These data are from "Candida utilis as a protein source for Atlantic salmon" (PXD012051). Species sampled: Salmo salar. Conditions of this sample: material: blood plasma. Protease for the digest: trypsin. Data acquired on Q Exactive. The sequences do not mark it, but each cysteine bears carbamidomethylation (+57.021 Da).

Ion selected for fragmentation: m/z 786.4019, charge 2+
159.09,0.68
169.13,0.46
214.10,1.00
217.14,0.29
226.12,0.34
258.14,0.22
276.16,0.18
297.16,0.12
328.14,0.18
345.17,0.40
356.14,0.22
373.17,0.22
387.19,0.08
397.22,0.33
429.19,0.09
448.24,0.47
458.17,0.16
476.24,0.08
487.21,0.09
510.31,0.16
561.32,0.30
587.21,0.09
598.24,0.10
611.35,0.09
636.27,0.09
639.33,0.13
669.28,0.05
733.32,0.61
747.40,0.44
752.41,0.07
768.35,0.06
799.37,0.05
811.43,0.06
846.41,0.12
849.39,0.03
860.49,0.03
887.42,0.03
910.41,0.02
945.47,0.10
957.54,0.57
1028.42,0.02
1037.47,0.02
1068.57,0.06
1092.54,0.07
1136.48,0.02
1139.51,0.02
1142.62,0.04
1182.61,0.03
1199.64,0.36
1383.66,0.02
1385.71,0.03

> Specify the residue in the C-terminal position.
K, lysine.

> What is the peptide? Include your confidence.
#1 WWGGQPIWITAEK | confident

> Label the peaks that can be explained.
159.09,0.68 [imm. W]
169.13,0.46 [?]
214.10,1.00 [?]
217.14,0.29 [?]
226.12,0.34 [int. QP]
258.14,0.22 [y2-18]
276.16,0.18 [y2]
297.16,0.12 [?]
328.14,0.18 [?]
345.17,0.40 [a2]
356.14,0.22 [?]
373.17,0.22 [b2]
387.19,0.08 [?]
397.22,0.33 [int. PIW]
429.19,0.09 [int. WGGQ]
448.24,0.47 [y4]
458.17,0.16 [?]
476.24,0.08 [?]
487.21,0.09 [b4]
510.31,0.16 [int. PIWI]
561.32,0.30 [y5]
587.21,0.09 [?]
598.24,0.10 [b5-17]
611.35,0.09 [int. PIWIT]
636.27,0.09 [?]
639.33,0.13 [?]
669.28,0.05 [?]
733.32,0.61 [?]
747.40,0.44 [y6]
752.41,0.07 [?]
768.35,0.06 [?]
799.37,0.05 [?]
811.43,0.06 [?]
846.41,0.12 [?]
849.39,0.03 [?]
860.49,0.03 [y7]
887.42,0.03 [?]
910.41,0.02 [?]
945.47,0.10 [?]
957.54,0.57 [y8]
1028.42,0.02 [?]
1037.47,0.02 [?]
1068.57,0.06 [y9-17]
1092.54,0.07 [?]
1136.48,0.02 [?]
1139.51,0.02 [?]
1142.62,0.04 [y10]
1182.61,0.03 [y11-17]
1199.64,0.36 [y11]
1383.66,0.02 [?]
1385.71,0.03 [?]